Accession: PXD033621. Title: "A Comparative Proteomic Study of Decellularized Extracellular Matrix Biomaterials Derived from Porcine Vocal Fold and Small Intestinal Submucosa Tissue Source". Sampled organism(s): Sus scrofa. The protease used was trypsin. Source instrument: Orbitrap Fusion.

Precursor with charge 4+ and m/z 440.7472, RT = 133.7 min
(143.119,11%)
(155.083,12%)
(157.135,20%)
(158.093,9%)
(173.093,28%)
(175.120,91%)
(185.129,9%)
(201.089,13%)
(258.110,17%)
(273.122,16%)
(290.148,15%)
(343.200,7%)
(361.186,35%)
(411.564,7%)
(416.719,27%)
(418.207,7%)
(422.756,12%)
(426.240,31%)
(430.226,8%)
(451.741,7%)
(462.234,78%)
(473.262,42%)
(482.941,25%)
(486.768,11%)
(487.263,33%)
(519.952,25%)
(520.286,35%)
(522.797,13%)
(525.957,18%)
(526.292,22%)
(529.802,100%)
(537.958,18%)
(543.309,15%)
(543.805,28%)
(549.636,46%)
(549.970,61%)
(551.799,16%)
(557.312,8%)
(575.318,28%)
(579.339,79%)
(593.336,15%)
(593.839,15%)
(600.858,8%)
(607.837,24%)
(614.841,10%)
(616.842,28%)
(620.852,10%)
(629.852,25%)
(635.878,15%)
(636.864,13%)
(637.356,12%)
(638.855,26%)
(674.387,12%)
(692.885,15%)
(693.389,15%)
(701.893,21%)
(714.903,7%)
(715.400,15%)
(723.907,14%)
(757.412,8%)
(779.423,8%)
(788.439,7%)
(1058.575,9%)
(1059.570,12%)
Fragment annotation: none made
Peptide matches: unassigned
Neutral mass: 1758.960 Da